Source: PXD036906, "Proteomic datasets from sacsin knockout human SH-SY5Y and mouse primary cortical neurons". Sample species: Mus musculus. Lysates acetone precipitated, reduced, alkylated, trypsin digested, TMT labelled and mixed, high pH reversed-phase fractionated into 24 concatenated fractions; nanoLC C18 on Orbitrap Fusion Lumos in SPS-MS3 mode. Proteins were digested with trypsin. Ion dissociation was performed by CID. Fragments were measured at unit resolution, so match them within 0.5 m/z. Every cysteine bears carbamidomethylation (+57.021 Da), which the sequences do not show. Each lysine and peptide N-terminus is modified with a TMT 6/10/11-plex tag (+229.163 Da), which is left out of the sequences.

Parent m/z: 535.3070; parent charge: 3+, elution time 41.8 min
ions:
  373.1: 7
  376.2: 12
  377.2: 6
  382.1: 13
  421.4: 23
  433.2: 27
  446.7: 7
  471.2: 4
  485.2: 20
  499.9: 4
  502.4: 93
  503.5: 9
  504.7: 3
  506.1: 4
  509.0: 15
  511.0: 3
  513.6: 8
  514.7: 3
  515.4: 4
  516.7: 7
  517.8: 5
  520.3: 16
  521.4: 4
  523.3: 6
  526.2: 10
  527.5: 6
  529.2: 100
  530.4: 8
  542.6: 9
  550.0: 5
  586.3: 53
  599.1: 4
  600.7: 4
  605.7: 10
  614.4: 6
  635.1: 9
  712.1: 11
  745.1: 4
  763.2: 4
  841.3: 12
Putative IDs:
1) QIQLEQDSGK [99%]
Elemental formula: C63[13C]8H120N16[15N]2O23
Theoretical neutral mass: 1602.8983 Da
Mass error: +0.6 ppm
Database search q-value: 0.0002
Protein match: Glutamyl-tRNA(Gln) amidotransferase subunit B, mitochondrial (Gatb, Q99JT1)
Position in protein: 187-196
Species: Mus musculus
Order not shown by the fragments: Q1-I2, Q3-L4
Peak annotations: 376.2 -> y1, 382.1 -> y5^2+, 421.4 -> b5^2+, 433.2 -> y2, 446.7 -> y6^2+, 471.2 -> b2, 485.2 -> b6^2+, 520.3 -> y3, 521.4 -> y3 isotope, 529.2 -> parent-18^3+, 542.6 -> b7^2+, 586.3 -> b8^2+, 605.7 -> b9-18^2+, 635.1 -> y4, 712.1 -> b4, 763.2 -> y5, 841.3 -> b5